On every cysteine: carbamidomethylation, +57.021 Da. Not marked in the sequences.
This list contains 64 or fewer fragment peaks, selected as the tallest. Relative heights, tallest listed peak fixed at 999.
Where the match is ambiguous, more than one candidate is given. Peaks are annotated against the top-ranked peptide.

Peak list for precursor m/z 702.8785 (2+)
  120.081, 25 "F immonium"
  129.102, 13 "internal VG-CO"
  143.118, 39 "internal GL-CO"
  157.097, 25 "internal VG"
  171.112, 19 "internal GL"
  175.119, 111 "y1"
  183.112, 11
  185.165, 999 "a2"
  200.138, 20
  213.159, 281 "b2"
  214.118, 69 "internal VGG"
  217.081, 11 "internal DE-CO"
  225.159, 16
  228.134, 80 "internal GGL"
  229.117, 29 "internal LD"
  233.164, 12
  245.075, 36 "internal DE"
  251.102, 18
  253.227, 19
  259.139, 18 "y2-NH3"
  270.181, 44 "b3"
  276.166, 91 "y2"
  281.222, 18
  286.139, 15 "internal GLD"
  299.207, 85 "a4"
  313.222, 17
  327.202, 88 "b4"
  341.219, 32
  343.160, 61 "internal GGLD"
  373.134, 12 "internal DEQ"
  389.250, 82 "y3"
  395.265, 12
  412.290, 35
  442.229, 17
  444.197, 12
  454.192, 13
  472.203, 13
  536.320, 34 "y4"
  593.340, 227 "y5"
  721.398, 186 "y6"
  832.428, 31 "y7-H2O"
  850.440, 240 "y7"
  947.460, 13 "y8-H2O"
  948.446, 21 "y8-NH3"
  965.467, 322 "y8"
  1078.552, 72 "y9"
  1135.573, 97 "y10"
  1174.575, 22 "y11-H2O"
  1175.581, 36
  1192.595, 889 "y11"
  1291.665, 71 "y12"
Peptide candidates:
* IVGGLDEQGFLTR (very strong, 99%)
Formula: C62H101N17O20; Mass error: +1.1 ppm; Share of listed intensity explained: 94%; Observed mass: 1403.742 Da

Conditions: Species sampled: Homo sapiens. The study characterises the normal human urinary proteome and endogenous peptidome as a reference for biomarker discovery. Urine from six healthy individuals was separated by ultrafiltration into a protein fraction and an endogenous peptide fraction, which were each fractionated and analysed by LC-MS/MS in duplicate injections. Recorded for this sample: material: urine; clinical group: healthy; extract: protein fraction (ultrafiltration retentate, digested); fraction: fraction 3-5; method: LC-MS/MS, Q Exactive. Acquired with HCD fragmentation.